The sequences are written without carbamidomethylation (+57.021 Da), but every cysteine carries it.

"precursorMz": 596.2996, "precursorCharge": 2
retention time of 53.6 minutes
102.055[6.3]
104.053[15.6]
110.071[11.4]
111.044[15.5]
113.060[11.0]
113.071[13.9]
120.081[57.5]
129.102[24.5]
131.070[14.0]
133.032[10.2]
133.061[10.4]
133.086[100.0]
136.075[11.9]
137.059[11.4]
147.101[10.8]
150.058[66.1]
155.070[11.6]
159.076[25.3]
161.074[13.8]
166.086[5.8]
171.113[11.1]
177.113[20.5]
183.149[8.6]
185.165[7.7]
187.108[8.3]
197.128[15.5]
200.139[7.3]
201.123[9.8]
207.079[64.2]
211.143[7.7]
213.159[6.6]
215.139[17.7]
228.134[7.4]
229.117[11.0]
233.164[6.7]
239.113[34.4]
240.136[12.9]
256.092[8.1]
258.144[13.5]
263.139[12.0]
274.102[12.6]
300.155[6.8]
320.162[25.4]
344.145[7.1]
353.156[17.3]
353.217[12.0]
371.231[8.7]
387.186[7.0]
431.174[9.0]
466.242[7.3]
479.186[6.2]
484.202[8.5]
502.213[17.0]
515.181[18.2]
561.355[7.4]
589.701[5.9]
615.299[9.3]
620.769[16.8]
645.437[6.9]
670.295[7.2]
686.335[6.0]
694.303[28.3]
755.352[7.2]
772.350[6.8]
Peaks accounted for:
150.058  y1 +M
207.079  y2 +G
320.162  y3 +L
159.076  b2 +AS
274.102  b3 +D
387.186  b4 +L
502.213  b5 +D
615.299  b6 +I
686.335  b7 +A
256.092  b3-18
484.202  b5-18
755.352  b8-18
258.144  ASV internal
300.155  DIA internal
344.145  DLD internal
371.231  IASV internal
431.174  SDLD internal
104.053  immonium M
Ranked matches:
- ASDLDIASVLGM (99%)
Modified residues: none
Molecular formula: C50H86N12O19S
Precursor mass error: -0.5 ppm
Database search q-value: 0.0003
Observed mass: 1190.585 Da

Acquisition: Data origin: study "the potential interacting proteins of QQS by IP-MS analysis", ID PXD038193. The material is from Arabidopsis thaliana. The sample: material: anthers; time: flower stage 12-15; genotype: wild type; extract: anti-FLAG immunoprecipitation. Protease for the digest: trypsin. Instrument and fragmentation method: LTQ, HCD.